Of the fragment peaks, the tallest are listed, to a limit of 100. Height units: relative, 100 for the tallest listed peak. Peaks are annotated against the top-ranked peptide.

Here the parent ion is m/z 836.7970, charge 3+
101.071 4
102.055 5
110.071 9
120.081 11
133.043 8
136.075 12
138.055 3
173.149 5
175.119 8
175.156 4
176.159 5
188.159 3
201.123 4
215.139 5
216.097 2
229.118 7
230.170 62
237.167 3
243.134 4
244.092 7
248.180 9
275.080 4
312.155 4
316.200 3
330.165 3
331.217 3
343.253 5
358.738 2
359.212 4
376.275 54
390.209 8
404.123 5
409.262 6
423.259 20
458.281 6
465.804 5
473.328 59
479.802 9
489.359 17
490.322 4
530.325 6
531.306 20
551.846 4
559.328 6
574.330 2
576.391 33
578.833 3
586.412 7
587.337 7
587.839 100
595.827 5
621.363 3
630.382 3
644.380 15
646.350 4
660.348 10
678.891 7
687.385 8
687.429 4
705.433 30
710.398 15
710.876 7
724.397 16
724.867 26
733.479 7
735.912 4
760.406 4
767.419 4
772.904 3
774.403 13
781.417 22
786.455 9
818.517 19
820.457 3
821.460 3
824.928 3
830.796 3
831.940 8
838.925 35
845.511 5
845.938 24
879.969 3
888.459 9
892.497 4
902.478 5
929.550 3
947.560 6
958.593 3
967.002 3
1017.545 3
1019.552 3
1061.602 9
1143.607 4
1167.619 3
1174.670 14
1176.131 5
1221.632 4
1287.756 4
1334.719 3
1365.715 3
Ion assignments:
- 587.839: b6++
- 230.170: tag ion
- 376.275: y1
- 576.391: y3
- 705.433: y4
- 845.938: b10++
- 781.417: b9++
- 423.259: b3++
- 531.306: y7++
- 818.517: y5
- 489.359: y2
- 724.397: b8++
- 644.380: b7++
- 1174.670: b6
- 479.802: b4++
- 1061.602: y7
- 133.043: imm C(cam)
- 229.118: internal DL
- 244.092: internal NE
- 530.325: b5++
- 947.560: y6
- 845.511: b3
- 102.055: imm E
- 404.123: internal C[Carbamidomethyl]NE
- 902.478: b11++
- 215.139: internal IT
- 359.212: b1
- 312.155: internal ITD-H2O
- 201.123: internal SL
- 275.080: internal C[Carbamidomethyl]N
- 1221.632: y8
- 243.134: internal EI
- 1287.756: b7
- 687.429: y4-H2O
- 578.833: b6-H2O++
- 929.550: y6-H2O
- 1334.719: y9
- 958.593: b4
- 967.002: b12++
- 331.217: a1
- 830.796: parent-H2O+++
- 330.165: internal ITD
- 772.904: b9-NH3++
- 358.738: b2++
- 216.097: internal NE-CO
Sequence: [TMT6plex]-EK[TMT6plex]EITDLC[Carbamidomethyl]NELESLK[TMT6plex], 99%
Molecular formula: C100[13C]12H189N22[15N]3O36S
Theoretical neutral mass: 2507.3761 Da
Precursor mass error: -2.8 ppm
Matched intensity: 59%
Bond coverage: 14 of 14
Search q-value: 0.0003

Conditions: The sample under study is from Mus musculus. Sample details: material: primary lung fibroblasts; tmt channels: control, hypoosmotic, hyperosmotic, low temperature, high temperature (duplicates) mixed in one run. Protease for the digest: trypsin. Acquired on Q Exactive with HCD.